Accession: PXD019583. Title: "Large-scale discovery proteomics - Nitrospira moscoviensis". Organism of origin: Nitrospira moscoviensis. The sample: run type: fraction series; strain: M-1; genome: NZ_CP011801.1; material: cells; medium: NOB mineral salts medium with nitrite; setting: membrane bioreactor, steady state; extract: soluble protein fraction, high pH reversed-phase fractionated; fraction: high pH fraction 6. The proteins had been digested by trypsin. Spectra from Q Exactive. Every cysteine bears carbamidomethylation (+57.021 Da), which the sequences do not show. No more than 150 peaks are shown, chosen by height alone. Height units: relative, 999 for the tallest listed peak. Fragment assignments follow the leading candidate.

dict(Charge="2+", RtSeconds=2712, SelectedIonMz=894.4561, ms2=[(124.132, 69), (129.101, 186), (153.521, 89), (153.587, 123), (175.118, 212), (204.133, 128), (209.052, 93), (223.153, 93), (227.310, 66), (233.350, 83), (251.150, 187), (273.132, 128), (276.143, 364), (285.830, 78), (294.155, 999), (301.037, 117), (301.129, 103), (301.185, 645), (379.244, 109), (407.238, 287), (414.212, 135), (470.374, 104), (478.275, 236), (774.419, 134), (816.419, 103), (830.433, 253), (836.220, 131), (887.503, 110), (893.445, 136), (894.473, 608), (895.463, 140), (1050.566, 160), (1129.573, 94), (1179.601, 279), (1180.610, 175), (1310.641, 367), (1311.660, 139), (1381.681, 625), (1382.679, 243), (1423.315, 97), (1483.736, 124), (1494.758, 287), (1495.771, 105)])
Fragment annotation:
175.12,y1
774.42,y6
887.50,y7
1050.57,y8
1179.60,y9
1310.64,y10
1381.68,y11
1494.76,y12
816.42,y13^2+
294.16,b3
407.24,b4
478.28,b5
276.14,b3-H2O
129.10,a2
379.24,a4
223.15,HL-CO internal
251.15,HL internal
1180.61,y9 isotope
1382.68,y11 isotope
1495.77,y12 isotope
Peptide call: GVHLAMEYLTQQNKR
Assignment confidence: very likely, 90%
Mods: none; Calculated mass: 1786.9148 Da; Share of listed intensity explained: 59%; Bond coverage: 9 of 14; Protein match: Glutamate synthase [NADPH] small chain (gltD, A0A0K2GGQ9); Precursor neutral mass: 1786.898 Da